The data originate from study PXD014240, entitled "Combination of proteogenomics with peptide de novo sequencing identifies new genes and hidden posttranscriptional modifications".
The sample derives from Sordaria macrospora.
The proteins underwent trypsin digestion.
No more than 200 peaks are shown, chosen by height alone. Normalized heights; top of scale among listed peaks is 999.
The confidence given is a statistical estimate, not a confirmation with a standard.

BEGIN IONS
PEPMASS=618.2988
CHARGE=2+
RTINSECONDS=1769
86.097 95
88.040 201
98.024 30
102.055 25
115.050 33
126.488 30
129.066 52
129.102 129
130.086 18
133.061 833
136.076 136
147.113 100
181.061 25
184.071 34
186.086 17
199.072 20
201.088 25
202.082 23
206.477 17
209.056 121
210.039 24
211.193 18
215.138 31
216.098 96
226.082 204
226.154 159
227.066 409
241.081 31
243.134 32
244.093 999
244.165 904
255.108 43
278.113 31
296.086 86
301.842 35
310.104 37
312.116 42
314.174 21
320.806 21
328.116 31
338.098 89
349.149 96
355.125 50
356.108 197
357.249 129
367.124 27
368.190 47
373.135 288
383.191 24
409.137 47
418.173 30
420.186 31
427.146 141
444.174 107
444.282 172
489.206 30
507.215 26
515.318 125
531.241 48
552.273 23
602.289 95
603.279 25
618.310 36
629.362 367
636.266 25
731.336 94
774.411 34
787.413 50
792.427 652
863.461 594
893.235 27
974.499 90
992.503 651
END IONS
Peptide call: DQEAYNASLPK, 0.99
Molecular formula: C53H82N14O20; Backbone bonds with an ion: 9 of 10; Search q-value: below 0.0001; Residues whose order the peaks leave open: D1-Q2
Peak annotations: 244.093 = b2; 244.165 = y2; 792.427 = y7; 992.503 = y9; 863.461 = y8; 227.066 = b2-NH3; 629.362 = y6; 373.135 = b3; 226.082 = b2-H2O; 88.040 = a1; 356.108 = b3-NH3; 444.282 = y4; 226.154 = y2-H2O; 427.146 = b4-NH3; 136.076 = Imm-Y; 357.249 = y3; 129.102 = y1-H2O; 515.318 = y5; 444.174 = b4; 147.113 = y1; 349.149 = internal AYN; 216.098 = a2; 86.097 = Imm-L/I; 974.499 = y9-H2O; 355.125 = b3-H2O; 774.411 = y7-H2O; 420.186 = internal AYNA; 278.113 = internal YN; 102.055 = Imm-E; 201.088 = internal EA; 552.273 = y10-NH3 2+; 130.086 = y1-NH3; 186.086 = internal NA